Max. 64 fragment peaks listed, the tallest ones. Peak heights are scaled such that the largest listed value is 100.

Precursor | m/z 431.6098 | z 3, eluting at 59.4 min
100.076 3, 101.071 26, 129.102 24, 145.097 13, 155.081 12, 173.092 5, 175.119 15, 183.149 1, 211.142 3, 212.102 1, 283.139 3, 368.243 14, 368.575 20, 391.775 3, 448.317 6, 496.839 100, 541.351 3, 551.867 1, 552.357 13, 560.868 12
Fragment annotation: y1 175.119, y4 541.351, y6++ 391.775, y7++ 448.317, y8++ 496.839, y9++ 560.868, b2 173.092, y9-NH3++ 552.357, b2-H2O 155.081, b3-H2O 283.139, a2 145.097, int(PL-CO) 183.149, int(PL) 211.142, Q immonium 101.071
Peptide: ATQPLLKPIRR (weak); or ATQPLLKPLRR (weak)

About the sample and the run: The sample comes from Pseudomonas putida KT2440. Sample details: strain: PaW85 (KT2440 isogenic); material: whole cells; genotype: rluA deletion; medium: M9 glucose + casamino acids; time: mid-log phase. Proteins were proteolysed with trypsin. Note that the instrument was LTQ Orbitrap XL.